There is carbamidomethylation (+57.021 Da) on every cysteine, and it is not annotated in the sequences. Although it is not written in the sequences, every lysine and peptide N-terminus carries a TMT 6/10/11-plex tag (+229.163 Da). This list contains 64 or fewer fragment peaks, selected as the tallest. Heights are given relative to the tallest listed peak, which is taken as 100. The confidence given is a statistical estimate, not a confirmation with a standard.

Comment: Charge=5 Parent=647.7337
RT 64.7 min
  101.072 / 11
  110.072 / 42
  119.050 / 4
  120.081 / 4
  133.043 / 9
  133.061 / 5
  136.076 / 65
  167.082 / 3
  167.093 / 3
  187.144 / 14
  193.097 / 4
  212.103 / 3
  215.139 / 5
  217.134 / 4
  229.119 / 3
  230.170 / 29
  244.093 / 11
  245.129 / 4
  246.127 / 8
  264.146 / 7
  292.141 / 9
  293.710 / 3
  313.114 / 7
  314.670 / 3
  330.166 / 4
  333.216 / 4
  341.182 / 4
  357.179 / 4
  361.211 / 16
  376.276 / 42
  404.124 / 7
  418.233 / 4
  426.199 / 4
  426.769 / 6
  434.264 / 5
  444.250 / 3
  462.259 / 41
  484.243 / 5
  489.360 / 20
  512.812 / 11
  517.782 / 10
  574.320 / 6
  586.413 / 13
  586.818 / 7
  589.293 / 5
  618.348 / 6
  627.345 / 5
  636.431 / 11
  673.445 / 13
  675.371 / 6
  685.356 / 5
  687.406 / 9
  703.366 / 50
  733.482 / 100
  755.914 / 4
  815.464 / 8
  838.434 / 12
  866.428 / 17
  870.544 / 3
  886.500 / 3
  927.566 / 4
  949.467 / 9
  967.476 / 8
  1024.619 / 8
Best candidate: MTPSGYTLDQCIQTGVDNPGHPFIK, firm, 99%
Modifications: only the fixed ones; Chemical formula: C137[13C]8H226N34[15N]2O43S2; Theoretical neutral mass: 3233.6255 Da; Order not shown by the fragments: P3-G5, L8-Q13, T14-V16, D17-N18
Identified fragments:
imm Q: 101.072
imm H: 110.072
imm F: 120.081
imm C(cam): 133.043
imm Y: 136.076
internal TL-CO: 187.144
internal NP: 212.103
internal TL: 215.139
internal PF-CO: 217.134
internal LD: 229.119
intact tag: 230.170
internal DQ: 244.093
internal PF: 245.129
internal PGH: 292.141
internal TLD: 330.166
a(1): 333.216
internal LDQ: 357.179
b(1): 361.211
y(1): 376.276
internal DQC: 404.124
internal VDNP: 426.199
a(2): 434.264
b(2)-H2O: 444.250
b(2): 462.259
y(2): 489.360
y(7) 2+: 512.812
y(9) 2+: 627.345
y(3): 636.431
a(5): 675.371
b(5)-H2O: 685.356
b(5): 703.366
y(4): 733.482
y(12) 2+: 755.914
a(6): 838.434
b(6): 866.428
y(5): 870.544
y(6): 927.566
b(7)-H2O: 949.467
b(7): 967.476
y(7): 1024.619

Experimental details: Origin (species): Mus musculus. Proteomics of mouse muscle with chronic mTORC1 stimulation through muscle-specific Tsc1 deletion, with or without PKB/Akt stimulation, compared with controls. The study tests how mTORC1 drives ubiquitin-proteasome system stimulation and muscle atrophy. Sample conditions: material: skeletal muscle. Digestion: trypsin. Spectrometer: Q Exactive HF.